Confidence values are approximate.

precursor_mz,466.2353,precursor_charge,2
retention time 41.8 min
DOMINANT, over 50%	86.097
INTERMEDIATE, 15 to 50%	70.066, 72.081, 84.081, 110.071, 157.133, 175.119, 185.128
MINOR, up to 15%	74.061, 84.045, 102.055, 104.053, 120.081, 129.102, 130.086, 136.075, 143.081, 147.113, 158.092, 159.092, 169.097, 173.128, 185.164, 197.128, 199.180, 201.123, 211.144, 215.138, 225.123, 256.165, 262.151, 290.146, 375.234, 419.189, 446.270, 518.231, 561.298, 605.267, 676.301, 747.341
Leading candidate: LAAAWEDR
Conf.: 0.99
Modified residues: none; Elemental formula: C41H62N12O13; Calculated mass: 930.4559 Da; Share of listed intensity explained: 51%; Bonds covered: 6 of 7; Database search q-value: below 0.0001; Protein's organism: Dicentrarchus labrax; Stretches of unproven order: L1-A2
Fragment annotation: 175.119 is y1 | 290.146 is y2 | 419.189 is y3 | 605.267 is y4 | 676.301 is y5 | 747.341 is y6 | 185.128 is b2 | 256.165 is b3 | 158.092 is y1-NH3 | 157.133 is a2 | 143.081 is int. AA | 84.045 is imm E-H2O | 86.097 is imm L/I | 102.055 is imm E | 159.092 is imm W

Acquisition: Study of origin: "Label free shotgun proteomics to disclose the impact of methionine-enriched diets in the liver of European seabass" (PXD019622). Organism: Dicentrarchus labrax. Experimental condition: material: liver; time: 85 days of feeding. enzyme=trypsin. Analysis was carried out on Q Exactive.